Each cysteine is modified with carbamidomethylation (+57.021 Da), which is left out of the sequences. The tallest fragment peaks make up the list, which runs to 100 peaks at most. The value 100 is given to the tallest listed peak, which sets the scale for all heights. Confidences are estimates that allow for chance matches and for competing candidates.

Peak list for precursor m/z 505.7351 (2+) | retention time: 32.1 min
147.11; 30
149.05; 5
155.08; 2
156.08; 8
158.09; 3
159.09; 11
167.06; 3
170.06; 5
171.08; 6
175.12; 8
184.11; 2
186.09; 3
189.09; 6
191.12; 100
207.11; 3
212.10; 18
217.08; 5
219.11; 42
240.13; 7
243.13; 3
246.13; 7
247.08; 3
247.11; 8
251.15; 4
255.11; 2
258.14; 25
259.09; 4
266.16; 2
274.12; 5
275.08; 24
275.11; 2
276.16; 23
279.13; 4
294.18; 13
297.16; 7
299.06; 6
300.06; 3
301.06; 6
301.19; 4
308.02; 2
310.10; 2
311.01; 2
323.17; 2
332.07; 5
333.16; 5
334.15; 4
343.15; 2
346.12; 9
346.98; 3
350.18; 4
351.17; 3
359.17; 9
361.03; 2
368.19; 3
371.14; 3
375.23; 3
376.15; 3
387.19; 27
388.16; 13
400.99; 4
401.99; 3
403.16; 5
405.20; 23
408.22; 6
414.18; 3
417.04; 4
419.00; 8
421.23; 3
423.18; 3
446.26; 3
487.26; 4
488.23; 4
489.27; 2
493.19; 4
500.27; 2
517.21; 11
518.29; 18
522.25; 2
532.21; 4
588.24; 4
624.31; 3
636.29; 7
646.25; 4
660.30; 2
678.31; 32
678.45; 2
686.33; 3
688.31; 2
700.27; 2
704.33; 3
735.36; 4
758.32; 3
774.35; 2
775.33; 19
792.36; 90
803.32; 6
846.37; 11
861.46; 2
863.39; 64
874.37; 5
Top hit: FANCIEEK
Confidence in the match: 0.99
Molecular formula: C43H67N11O15S | Calculated mass: 1009.4539 Da | Intensity explained: 67% | Bonds covered: 7 of 7 | From protein: Serglycin (Srgn, P13609) | Stretches of unproven order: none
Peaks accounted for:
147.11	y(1) +K
276.16	y(2) +E
405.20	y(3) +E
518.29	y(4) +I
678.31	y(5) +C
792.36	y(6) +N
863.39	y(7) +A
219.11	b(2) +FA
333.16	b(3) +N
493.19	b(4) +C
258.14	y(2)-H2O
387.19	y(3)-H2O
660.30	y(5)-H2O
774.35	y(6)-H2O
775.33	y(6)-NH3
846.37	y(7)-NH3
191.12	a(2)
158.09	int(AN-CO)
186.09	int(AN)
243.13	int(IE)
246.13	int(CI-CO)
247.08	int(NC-CO)
259.09	int(EE)
274.12	int(CI)
275.08	int(NC)
346.12	int(ANC)
388.16	int(NCI)
403.16	int(CIE)
517.21	int(NCIE)
532.21	int(CIEE)

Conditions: Organism of origin: Mus musculus. The sample: genotype: wild type; material: platelet releasate; treatment: thrombin 0.5 U/ml; time: 5 min; sex: male. Proteins were digested with trypsin. Run on Q Exactive HF, fragmented with HCD.